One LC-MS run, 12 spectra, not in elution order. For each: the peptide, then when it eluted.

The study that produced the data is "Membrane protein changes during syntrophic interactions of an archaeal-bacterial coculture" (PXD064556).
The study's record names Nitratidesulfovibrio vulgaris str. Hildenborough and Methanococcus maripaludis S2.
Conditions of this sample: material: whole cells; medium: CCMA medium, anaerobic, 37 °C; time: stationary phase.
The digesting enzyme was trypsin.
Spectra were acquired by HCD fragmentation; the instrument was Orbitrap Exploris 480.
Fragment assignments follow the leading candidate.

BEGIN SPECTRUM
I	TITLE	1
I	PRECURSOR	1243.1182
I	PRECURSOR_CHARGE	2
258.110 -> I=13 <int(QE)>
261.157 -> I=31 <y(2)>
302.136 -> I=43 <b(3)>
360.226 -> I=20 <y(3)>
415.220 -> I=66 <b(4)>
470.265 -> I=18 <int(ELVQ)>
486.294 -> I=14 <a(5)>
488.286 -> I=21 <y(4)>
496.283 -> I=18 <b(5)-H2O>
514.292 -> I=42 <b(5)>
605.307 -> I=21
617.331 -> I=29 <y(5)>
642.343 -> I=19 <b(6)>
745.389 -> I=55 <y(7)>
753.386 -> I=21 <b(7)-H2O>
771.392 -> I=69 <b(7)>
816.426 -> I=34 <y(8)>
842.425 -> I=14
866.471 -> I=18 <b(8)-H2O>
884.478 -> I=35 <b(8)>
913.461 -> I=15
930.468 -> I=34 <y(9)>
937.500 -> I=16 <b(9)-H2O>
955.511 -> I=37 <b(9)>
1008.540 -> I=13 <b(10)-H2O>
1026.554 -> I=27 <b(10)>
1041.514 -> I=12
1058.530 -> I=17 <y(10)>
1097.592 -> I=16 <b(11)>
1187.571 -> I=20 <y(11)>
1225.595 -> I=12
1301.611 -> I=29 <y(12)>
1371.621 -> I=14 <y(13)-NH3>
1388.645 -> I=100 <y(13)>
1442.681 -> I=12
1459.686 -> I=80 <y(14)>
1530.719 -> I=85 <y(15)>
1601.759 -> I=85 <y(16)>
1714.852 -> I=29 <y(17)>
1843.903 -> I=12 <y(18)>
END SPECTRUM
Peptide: TAELVQEIAAASNEQNAGAEQVNK
Confidence in the match: very high, 99%
Eluted at 31.0 min

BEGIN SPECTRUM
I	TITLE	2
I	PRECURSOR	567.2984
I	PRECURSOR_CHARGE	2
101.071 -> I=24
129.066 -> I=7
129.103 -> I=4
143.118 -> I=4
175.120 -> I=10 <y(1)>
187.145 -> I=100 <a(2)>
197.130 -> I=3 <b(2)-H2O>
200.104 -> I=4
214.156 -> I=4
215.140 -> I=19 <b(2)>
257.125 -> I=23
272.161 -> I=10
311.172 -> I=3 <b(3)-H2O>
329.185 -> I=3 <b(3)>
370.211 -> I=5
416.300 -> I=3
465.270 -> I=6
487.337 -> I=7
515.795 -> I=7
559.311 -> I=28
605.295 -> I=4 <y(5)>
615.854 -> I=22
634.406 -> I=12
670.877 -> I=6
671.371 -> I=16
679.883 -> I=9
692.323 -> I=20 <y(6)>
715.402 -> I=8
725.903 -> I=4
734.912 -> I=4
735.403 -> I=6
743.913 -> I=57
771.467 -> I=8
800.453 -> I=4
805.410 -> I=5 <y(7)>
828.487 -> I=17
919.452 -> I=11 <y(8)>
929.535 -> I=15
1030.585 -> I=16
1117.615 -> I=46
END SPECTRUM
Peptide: LTNISDDLSR
Confidence in the match: very high, 99%
Probably co-isolated: TLGAQISTTGHFAIKR, 3+, precursor 567.66. Ions: 272.161 -> b(3); 416.300 -> y(3); 487.337 -> y(4); 634.406 -> y(5); 671.371 -> b(7); 771.467 -> y(6); 828.487 -> y(7); 929.535 -> y(8); 1030.585 -> y(9); 1117.615 -> y(10)
Eluted at 20.3 min

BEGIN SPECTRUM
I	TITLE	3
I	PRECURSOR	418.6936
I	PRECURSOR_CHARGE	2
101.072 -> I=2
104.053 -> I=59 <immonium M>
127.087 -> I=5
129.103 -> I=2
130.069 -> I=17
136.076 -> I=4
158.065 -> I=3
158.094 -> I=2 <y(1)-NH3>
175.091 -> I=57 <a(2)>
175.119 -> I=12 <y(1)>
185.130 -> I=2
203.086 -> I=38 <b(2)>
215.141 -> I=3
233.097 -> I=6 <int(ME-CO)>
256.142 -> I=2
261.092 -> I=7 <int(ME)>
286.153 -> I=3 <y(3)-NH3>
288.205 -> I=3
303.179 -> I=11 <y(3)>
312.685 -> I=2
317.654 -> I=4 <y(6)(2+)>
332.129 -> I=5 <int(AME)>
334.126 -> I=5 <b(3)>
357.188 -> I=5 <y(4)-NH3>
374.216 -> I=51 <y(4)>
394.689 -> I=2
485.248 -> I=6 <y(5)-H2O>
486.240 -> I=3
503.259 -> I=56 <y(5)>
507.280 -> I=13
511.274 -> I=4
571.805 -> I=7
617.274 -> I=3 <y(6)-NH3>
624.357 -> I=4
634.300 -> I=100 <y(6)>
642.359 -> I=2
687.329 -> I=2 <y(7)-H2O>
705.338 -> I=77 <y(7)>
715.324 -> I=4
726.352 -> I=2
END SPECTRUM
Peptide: MAMEAGAR
Confidence in the match: very high, 99%
Eluted at 10.2 min

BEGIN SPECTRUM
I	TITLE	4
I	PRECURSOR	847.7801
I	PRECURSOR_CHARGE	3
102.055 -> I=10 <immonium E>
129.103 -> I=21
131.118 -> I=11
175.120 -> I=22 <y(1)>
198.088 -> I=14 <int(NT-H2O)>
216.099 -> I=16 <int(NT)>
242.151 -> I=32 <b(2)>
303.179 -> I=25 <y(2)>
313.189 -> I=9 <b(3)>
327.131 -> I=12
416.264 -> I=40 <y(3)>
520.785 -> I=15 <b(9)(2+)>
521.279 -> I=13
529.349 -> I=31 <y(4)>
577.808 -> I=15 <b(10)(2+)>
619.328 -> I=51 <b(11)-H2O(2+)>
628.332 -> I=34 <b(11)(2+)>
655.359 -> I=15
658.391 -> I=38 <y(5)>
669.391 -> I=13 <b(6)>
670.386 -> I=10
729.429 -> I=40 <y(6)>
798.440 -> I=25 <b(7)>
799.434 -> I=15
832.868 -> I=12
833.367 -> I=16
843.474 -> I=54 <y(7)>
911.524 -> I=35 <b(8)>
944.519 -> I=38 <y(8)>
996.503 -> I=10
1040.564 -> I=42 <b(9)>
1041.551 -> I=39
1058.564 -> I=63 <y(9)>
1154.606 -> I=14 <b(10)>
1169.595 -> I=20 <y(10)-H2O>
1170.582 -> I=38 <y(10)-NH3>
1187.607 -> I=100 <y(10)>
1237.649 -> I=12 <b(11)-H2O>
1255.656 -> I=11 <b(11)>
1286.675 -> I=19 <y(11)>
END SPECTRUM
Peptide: LQAKLDEIENTVENTNAEIIQR
Confidence in the match: very high, 99%
Eluted at 32.4 min

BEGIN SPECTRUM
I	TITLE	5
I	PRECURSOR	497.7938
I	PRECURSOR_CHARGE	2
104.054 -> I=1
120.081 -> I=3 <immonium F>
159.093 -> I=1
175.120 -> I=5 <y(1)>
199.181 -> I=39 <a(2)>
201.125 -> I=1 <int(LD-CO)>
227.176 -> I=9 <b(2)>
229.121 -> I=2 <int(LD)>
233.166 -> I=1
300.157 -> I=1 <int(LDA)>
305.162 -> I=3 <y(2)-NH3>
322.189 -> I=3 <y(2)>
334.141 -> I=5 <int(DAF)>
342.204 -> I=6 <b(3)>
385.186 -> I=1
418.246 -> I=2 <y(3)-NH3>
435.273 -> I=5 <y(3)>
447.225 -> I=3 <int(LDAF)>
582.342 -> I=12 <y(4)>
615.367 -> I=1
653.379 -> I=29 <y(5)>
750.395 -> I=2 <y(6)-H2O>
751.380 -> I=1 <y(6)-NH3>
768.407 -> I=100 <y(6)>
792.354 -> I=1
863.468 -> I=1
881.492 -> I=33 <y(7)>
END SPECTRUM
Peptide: ILDAFLFR
Confidence in the match: very high, 99%
Eluted at 38.9 min

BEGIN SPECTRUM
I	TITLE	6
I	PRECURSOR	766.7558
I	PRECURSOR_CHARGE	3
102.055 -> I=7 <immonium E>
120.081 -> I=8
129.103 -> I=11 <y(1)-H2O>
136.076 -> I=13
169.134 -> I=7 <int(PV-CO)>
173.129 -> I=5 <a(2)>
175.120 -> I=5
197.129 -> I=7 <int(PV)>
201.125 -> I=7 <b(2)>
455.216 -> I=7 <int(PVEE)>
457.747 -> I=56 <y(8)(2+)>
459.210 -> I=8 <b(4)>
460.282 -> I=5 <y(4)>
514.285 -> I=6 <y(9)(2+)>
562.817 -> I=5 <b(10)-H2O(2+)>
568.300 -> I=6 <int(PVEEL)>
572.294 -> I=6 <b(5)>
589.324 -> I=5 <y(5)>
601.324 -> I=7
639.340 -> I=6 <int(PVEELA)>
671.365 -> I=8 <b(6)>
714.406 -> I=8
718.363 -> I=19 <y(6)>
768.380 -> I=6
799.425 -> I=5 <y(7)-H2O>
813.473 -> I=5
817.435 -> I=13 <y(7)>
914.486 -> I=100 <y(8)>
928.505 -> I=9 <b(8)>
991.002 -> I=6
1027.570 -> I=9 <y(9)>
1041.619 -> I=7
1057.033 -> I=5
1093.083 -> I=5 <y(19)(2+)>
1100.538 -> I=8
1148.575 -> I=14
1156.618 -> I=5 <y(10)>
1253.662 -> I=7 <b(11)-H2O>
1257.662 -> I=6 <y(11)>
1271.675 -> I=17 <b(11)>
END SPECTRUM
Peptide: LSEELVKELTELPVEELAEK
Confidence in the match: very high, 99%
Eluted at 45.2 min

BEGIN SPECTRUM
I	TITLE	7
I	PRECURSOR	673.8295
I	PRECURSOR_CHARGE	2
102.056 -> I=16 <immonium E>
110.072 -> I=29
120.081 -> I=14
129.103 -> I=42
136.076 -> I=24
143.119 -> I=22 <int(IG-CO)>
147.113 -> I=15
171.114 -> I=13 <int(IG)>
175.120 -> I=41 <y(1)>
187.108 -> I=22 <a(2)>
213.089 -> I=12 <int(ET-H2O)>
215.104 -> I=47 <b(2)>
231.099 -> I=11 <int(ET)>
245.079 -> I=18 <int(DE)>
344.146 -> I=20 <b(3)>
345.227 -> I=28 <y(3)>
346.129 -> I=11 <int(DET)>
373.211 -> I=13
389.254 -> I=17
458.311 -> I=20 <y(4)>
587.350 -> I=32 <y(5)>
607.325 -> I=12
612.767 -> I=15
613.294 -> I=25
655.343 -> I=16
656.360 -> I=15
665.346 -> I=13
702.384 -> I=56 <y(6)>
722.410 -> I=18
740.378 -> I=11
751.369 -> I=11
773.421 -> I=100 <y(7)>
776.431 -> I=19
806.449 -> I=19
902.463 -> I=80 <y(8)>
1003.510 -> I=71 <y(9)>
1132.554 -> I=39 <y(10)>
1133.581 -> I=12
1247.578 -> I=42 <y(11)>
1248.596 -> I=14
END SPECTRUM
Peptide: VDETEADEIGLR
Confidence in the match: very high, 99%
Eluted at 22.6 min

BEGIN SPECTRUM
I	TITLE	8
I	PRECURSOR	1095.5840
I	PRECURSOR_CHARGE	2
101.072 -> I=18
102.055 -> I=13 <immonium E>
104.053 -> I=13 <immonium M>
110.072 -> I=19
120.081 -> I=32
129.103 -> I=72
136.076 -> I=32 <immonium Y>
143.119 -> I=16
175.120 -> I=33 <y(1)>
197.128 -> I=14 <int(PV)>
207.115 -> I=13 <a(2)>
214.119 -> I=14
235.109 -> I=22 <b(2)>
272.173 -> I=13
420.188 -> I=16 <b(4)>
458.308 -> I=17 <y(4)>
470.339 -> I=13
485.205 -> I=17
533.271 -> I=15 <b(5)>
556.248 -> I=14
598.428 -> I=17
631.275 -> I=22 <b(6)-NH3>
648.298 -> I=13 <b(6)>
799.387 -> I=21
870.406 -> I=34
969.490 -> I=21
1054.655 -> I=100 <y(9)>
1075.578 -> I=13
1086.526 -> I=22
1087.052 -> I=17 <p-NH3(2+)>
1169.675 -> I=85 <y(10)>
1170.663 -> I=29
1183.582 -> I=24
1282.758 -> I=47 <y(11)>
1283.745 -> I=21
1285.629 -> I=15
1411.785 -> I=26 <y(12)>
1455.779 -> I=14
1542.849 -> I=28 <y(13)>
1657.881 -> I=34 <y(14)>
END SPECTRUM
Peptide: YAANLDMEIDPVTWIAIVR
Confidence in the match: high, 90%
Eluted at 53.7 min

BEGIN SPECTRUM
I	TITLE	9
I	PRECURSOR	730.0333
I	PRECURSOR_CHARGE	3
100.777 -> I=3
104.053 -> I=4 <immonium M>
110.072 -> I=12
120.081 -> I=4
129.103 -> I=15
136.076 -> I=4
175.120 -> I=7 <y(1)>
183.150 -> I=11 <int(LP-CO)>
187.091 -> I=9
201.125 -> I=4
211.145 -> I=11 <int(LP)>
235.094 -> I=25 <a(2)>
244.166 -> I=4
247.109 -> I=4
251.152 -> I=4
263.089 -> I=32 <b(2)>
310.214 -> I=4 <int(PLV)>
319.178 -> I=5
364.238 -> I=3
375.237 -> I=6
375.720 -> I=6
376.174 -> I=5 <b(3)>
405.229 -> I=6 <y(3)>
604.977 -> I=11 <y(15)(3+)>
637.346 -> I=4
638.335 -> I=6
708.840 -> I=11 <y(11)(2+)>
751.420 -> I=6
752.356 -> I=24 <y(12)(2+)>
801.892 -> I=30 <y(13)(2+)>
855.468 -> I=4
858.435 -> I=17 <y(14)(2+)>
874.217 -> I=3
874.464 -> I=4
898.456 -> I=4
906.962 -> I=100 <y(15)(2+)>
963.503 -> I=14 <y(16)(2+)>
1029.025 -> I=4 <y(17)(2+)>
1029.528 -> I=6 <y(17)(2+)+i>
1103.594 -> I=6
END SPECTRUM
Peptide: MMLPLVSPWEEAQRDMVR
Confidence in the match: very high, 99%
Eluted at 40.7 min

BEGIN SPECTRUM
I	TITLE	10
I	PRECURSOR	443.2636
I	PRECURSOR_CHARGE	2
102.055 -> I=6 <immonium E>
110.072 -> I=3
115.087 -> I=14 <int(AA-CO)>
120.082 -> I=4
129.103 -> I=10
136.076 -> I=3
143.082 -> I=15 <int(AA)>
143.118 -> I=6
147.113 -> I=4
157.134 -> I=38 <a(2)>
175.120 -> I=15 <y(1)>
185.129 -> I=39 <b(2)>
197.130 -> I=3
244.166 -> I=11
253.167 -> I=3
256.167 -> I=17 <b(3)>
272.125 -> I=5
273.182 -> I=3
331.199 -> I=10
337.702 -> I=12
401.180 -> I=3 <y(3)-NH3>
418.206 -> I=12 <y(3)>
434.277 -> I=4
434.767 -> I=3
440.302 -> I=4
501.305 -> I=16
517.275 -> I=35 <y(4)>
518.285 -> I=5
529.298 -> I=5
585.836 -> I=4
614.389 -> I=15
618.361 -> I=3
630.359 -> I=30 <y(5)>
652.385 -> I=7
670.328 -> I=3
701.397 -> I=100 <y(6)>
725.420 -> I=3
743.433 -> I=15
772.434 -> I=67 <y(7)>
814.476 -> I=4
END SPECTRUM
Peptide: IAALVNER
Confidence in the match: very high, 99%
Eluted at 15.3 min

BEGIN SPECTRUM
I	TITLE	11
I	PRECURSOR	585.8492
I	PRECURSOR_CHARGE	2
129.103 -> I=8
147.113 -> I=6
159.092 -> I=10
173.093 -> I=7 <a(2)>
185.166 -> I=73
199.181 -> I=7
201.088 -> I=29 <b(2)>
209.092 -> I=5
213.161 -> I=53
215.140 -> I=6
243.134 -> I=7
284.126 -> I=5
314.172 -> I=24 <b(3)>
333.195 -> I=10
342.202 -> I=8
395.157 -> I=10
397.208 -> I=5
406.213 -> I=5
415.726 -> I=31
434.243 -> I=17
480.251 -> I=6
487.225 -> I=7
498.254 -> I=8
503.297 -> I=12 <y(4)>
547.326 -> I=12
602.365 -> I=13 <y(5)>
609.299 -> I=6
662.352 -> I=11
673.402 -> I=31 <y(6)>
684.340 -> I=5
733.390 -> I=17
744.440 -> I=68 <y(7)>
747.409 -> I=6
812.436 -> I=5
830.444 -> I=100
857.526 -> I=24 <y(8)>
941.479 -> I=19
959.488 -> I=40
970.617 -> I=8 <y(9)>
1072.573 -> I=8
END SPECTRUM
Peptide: AELIAAVSQLR
Confidence in the match: very high, 99%
Eluted at 30.4 min

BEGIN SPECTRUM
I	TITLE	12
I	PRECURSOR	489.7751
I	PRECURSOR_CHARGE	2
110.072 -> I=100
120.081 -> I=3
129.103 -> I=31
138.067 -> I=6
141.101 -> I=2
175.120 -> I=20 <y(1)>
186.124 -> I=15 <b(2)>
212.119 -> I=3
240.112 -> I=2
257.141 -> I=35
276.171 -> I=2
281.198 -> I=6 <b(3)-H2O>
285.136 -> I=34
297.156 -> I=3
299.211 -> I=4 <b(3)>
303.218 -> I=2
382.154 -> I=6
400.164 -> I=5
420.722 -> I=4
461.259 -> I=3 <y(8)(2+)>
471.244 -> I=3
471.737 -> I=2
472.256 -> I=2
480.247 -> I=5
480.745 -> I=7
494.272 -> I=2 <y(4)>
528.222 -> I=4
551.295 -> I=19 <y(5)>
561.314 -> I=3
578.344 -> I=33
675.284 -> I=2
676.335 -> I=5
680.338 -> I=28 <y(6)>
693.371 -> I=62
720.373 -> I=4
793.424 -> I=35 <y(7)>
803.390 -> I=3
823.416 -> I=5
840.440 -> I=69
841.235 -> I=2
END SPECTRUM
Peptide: GKLEGGVYR
Confidence in the match: very high, 99%
Probably co-isolated: HFDGAFKR, 2+, precursor 489.25. Ions: 285.136 -> b(2); 400.164 -> b(3); 528.222 -> b(5); 578.344 -> y(5); 693.371 -> y(6); 803.390 -> b(7); 840.440 -> y(7)
Eluted at 10.0 min